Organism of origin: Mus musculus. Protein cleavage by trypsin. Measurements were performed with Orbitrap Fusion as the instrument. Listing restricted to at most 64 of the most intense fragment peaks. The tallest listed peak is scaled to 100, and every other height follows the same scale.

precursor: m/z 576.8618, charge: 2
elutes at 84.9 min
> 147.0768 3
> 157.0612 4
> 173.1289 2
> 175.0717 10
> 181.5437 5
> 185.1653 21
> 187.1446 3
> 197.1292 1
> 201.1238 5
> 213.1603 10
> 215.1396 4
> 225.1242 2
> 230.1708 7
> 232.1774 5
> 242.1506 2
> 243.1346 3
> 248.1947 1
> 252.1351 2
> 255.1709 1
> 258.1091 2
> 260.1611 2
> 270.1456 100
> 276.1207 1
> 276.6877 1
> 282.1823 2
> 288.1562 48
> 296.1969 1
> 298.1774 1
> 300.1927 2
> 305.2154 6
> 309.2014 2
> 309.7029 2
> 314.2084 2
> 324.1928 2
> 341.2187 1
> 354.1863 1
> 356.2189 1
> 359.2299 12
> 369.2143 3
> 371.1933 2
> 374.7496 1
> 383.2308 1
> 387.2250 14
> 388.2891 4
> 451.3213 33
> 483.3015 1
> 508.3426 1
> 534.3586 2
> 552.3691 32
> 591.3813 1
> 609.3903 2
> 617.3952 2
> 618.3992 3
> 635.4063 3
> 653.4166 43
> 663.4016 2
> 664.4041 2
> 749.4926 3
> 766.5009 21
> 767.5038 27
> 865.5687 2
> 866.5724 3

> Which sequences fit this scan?
SSLVITTK[+304.2071], confident

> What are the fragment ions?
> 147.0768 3 a2
> 157.0612 4 b2-H2O
> 173.1289 2 int. SL-CO
> 175.0717 10 b2
> 181.5437 5 unknown
> 185.1653 21 int. LV-CO
> 187.1446 3 int. IT-CO
> 197.1292 1 int. IT-H2O
> 201.1238 5 int. SL
> 213.1603 10 int. LV
> 215.1396 4 int. IT
> 225.1242 2 unknown
> 230.1708 7 unknown
> 232.1774 5 unknown
> 242.1506 2 unknown
> 243.1346 3 unknown
> 248.1947 1 unknown
> 252.1351 2 unknown
> 255.1709 1 unknown
> 258.1091 2 unknown
> 260.1611 2 a3
> 270.1456 100 b3-H2O
> 276.1207 1 unknown
> 276.6877 1 unknown
> 282.1823 2 int. SLV-H2O
> 288.1562 48 b3
> 296.1969 1 int. VIT-H2O
> 298.1774 1 unknown
> 300.1927 2 int. SLV
> 305.2154 6 whole tag
> 309.2014 2 unknown
> 309.7029 2 unknown
> 314.2084 2 int. VIT
> 324.1928 2 unknown
> 341.2187 1 unknown
> 354.1863 1 unknown
> 356.2189 1 unknown
> 359.2299 12 a4
> 369.2143 3 b4-H2O
> 371.1933 2 unknown
> 374.7496 1 y4-H2O(2+)
> 383.2308 1 unknown
> 387.2250 14 b4
> 388.2891 4 unknown
> 451.3213 33 y1
> 483.3015 1 unknown
> 508.3426 1 unknown
> 534.3586 2 y2-H2O
> 552.3691 32 y2
> 591.3813 1 unknown
> 609.3903 2 unknown
> 617.3952 2 unknown
> 618.3992 3 unknown
> 635.4063 3 y3-H2O
> 653.4166 43 y3
> 663.4016 2 unknown
> 664.4041 2 unknown
> 749.4926 3 unknown
> 766.5009 21 y4
> 767.5038 27 unknown
> 865.5687 2 y5
> 866.5724 3 unknown

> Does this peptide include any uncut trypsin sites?
No.

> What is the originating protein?
Voltage-gated potassium channel subunit beta-1 (Kcnab1, P63143), residues 145 to 152 (shared; other genes: 1).